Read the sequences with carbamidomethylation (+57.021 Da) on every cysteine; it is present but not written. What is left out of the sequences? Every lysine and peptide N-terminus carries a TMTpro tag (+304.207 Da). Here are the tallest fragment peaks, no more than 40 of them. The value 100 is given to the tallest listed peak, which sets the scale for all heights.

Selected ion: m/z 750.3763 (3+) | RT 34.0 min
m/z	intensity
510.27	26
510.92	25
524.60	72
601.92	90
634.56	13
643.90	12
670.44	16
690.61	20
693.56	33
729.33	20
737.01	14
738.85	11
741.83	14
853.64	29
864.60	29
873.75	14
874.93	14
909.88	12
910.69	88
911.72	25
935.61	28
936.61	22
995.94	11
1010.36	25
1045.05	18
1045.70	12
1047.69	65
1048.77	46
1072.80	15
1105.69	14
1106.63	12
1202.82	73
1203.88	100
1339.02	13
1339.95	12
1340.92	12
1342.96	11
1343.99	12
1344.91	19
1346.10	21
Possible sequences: {"GTGLGYGHPGLASSEEAEGR": "very strong, 99%"}
Mods: only the fixed ones
Molecular formula: C89[13C]7H150N26[15N]2O34
Theoretical neutral mass: 2248.1045 Da
Error: +1.2 ppm
Explained intensity: 58%
Cleavages seen: 9 of 19
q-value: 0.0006
Protein: RNA-binding protein 6 (RBM6, P78332)
Residues: 1067-1086
Taxon: Homo sapiens
Identified fragments:
- y8+, 864.60
- y9+, 935.61
- y11+, 1105.69
- y12+, 1202.82
- y12++, 601.92
- y13++, 670.44
- b5+, 690.61
- b6+, 853.64
- b7+, 910.69
- b8+, 1047.69
- b8++, 524.60
- b12++, 693.56
- b13++, 737.01
- b16++, 909.88
- b7+ isotope, 911.72
- b8+ isotope, 1048.77

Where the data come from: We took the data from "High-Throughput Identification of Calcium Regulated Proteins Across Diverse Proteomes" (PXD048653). Organism of origin: Homo sapiens. Conditions of this sample: strain: HEK293T; material: cell lysate, soluble fraction after heating; treatment: thermal gradient 42-62 °C (PISA). Enzyme used for proteolysis: trypsin. Instrument used: Orbitrap Eclipse. Fragmentation used: CID. Fragment m/z values are accurate only to about 0.5.